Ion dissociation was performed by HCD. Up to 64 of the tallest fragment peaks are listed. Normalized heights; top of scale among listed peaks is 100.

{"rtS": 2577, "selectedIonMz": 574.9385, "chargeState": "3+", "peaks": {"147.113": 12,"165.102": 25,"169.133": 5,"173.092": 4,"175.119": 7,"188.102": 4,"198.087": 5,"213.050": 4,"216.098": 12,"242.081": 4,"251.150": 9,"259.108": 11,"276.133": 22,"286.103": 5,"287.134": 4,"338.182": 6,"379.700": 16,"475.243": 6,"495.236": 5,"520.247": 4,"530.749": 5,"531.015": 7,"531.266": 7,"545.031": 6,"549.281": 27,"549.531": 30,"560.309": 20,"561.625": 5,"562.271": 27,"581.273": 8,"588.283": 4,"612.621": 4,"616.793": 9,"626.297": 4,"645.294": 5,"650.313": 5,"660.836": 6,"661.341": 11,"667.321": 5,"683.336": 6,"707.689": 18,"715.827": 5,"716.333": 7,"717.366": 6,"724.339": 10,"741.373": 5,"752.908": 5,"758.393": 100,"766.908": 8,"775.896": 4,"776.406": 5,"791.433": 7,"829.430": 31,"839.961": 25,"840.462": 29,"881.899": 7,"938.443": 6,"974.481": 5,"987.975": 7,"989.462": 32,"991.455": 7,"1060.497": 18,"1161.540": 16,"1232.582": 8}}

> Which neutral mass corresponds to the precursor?
1721.794 Da, obtained as 3 × (m/z − 1.00728).

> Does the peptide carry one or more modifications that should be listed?
Yes. Mods: carbamidomethylation on C8.

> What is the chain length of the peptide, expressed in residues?
It contains 15 residues.

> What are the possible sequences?
FQNTATAC[Carbamidomethyl]APVSHYR (99%)

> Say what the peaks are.
175.12,y1+
338.18,y2+
475.24,y3+
661.34,y5+
758.39,y6+
379.70,y6++
829.43,y7+
989.46,y8+
495.24,y8++
1060.50,y9+
530.75,y9++
581.27,y10++
1232.58,y11+
616.79,y11++
667.32,y12++
724.34,y13++
276.13,b2+
1161.54,b11+
741.37,y6-NH3+
715.83,y13-NH3++
259.11,b2-NH3+
645.29,b6-H2O+
716.33,b7-H2O+
173.09,internal TA
188.10,internal NT-CO
198.09,internal NT-H2O
216.10,internal NT
287.13,internal NTA

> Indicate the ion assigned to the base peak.
Assignment for m/z 758.393: y6+, i.e. the last 6 residues (PVSHYR), charge 1+.

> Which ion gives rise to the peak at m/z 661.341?
Assignment for m/z 661.341: y5+, i.e. the last 5 residues (VSHYR), charge 1+.

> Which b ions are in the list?
b2 and b11.

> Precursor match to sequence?
The deviation from the calculated m/z of 574.9387 is -0.4 ppm.